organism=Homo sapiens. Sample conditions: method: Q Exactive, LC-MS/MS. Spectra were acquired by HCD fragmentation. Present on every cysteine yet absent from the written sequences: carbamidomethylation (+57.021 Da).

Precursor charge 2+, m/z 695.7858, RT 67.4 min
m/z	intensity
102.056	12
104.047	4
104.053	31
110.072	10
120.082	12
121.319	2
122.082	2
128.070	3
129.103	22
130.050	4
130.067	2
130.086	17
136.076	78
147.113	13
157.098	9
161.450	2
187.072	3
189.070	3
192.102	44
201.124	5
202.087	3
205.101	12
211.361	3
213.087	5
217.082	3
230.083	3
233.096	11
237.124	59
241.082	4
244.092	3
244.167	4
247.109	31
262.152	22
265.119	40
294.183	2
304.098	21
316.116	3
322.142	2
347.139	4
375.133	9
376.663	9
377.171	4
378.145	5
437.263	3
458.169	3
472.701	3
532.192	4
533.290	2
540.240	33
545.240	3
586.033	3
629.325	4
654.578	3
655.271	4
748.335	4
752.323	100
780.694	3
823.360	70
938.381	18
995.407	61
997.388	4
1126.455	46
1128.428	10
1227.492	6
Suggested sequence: YTMGDAPDYDRS (near certain)
Mods: none | Formula: C58H83N15O23S | Monoisotopic mass: 1389.5507 Da | Error: +4.6 ppm | Share of listed intensity explained: 74% | Backbone bonds with an ion: 10 of 11 | Stretches of unproven order: R11-S12
Assignments: 752.323 (y6), 136.076 (imm. Y), 823.360 (y7), 995.407 (y9), 237.124 (a2), 1126.455 (y10), 265.119 (b2), 540.240 (y4), 247.109 (b2-H2O), 104.053 (imm. M), 262.152 (y2), 304.098 (int. MGD), 938.381 (y8), 205.101 (int. TM-CO), 233.096 (int. TM), 376.663 (y6++), 375.133 (int. MGDA), 1227.492 (y11), 213.087 (int. PD), 378.145 (b3-H2O), 655.271 (y5), 377.171 (y3), 244.092 (int. GDA), 189.070 (int. MG), 187.072 (int. DA)